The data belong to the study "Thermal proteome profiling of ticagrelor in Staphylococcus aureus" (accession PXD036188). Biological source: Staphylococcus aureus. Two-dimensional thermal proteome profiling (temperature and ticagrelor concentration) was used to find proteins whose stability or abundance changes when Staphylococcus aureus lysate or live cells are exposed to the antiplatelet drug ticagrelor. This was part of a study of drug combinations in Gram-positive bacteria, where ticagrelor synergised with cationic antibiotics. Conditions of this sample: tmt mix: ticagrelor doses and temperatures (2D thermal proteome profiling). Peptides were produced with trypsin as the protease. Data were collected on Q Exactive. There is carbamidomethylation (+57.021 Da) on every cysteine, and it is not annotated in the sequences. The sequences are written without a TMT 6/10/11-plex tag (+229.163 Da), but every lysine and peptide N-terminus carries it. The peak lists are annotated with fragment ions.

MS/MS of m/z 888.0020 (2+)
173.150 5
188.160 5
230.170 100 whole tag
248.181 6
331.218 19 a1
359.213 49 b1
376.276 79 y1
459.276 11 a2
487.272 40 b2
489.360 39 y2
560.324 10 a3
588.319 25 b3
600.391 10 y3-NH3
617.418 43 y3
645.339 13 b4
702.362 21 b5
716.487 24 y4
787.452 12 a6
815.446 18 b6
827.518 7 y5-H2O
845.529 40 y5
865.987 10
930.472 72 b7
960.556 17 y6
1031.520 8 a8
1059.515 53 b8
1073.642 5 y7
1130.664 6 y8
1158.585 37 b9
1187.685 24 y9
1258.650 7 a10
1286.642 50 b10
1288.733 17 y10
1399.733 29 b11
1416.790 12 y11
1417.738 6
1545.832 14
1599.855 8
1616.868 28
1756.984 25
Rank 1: EQTGGLDEVQIK [very strong]
Modifications: only the fixed ones
Calculated mass: 1773.9878 Da
Intensity explained: 89%
Order not fixed by the main ion series: none